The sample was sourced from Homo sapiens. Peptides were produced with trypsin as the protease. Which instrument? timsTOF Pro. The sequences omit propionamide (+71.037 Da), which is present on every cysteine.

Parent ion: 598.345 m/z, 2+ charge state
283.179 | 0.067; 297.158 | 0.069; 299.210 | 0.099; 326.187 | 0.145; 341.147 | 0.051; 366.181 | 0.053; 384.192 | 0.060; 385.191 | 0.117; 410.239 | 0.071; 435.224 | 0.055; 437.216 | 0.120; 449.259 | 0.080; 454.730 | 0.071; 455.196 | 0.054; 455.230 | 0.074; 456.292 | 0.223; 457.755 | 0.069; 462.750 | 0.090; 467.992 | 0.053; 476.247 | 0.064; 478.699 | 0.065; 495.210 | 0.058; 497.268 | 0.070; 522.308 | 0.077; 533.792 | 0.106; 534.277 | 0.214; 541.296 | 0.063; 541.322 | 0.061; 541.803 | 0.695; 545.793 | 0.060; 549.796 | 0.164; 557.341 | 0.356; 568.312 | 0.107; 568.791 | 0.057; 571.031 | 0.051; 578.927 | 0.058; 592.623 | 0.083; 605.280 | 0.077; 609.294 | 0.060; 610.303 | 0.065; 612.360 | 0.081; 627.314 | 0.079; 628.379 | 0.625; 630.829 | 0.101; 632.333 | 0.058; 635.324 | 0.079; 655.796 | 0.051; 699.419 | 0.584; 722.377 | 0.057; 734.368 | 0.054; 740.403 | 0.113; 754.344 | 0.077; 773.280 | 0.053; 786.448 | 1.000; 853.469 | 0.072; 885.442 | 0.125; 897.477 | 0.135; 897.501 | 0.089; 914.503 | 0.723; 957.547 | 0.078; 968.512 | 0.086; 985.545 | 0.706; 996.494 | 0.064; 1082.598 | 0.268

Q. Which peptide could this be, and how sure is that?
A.
* LPAQSAATLPAR, high

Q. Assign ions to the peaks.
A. internal PAQ 297.158, y3-NH3 326.187, b4 410.239, y4 456.292, y9++ 457.755, b5 497.268, y11++ 541.803, y5 557.341, b6 568.312, y6 628.379, y7 699.419, b8-H2O 722.377, b8 740.403, y8 786.448, b9 853.469, y9-NH3 897.477, y9 914.503, y10-NH3 968.512, y10 985.545, y11 1082.598

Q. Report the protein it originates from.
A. Spectrin beta chain, non-erythrocytic 1 (SPTBN1, Q01082), residues 2180 to 2191.

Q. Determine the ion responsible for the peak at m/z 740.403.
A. mz=740.403; ion=b8; description=the first 8 residues (LPAQSAAT), charge 1+

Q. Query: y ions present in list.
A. y4, y5, y6, y7, y8, y9, y10 and y11.

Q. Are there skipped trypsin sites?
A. No missed sites.